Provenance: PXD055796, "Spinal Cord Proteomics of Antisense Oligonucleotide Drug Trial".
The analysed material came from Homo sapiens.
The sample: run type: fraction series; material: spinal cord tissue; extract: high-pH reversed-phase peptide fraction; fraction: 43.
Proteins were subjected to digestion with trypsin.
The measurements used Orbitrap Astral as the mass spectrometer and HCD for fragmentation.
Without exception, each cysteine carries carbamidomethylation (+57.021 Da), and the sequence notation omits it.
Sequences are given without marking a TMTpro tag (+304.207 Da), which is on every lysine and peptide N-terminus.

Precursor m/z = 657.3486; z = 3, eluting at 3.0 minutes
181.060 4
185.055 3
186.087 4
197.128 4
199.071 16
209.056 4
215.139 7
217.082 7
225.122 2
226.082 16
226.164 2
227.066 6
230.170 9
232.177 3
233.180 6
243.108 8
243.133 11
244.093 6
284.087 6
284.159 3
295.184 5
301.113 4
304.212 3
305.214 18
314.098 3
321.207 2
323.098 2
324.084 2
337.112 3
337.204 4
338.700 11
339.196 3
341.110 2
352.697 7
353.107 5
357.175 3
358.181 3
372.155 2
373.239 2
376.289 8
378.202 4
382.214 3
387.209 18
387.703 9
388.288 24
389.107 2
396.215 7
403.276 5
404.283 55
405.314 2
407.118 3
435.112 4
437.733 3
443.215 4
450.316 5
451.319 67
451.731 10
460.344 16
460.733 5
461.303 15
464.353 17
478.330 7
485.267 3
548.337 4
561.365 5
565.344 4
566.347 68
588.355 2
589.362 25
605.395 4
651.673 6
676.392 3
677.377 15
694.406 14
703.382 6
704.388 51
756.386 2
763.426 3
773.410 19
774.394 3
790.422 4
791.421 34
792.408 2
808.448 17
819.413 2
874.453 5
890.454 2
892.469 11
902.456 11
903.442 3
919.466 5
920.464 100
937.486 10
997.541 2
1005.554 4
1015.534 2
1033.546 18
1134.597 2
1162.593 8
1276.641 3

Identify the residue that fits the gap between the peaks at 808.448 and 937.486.
For a gap of 129.038, the match is glutamate (E), with residue mass 129.043.

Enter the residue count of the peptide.
Residues: 12.

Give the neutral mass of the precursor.
Take the m/z, subtract 1.00728, multiply what remains by 3, and you get 1969.024 Da.

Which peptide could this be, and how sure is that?
VGQDSELENQDK (0.99)

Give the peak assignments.
186.087	int(GQ)
199.071	int(SE-H2O)
215.139	int(EL-CO)
217.082	int(SE)
225.122	int(EL-H2O)
226.164	y1(2+)
243.108	int(NQ)
243.133	int(EL)
244.093	int(QD)
301.113	int(GQD)
305.214	whole tag
338.700	y3-H2O(2+)
339.196	y3-NH3(2+)
357.175	int(LEN)
376.289	a1
396.215	y4-NH3(2+)
404.283	b1
451.319	y1
460.733	y5-NH3(2+)
461.303	b2
548.337	y2-H2O
561.365	a3
566.347	y2
589.362	b3
651.673	p-NH3(3+)
676.392	y3-H2O
677.377	y3-NH3
694.406	y3
704.388	b4
763.426	a5
773.410	b5-H2O
774.394	b5-NH3
791.421	b5
808.448	y4
892.469	a6
902.456	b6-H2O
903.442	b6-NH3
920.464	b6
937.486	y5
1005.554	a7
1015.534	b7-H2O
1033.546	b7
1134.597	a8
1162.593	b8
1276.641	b9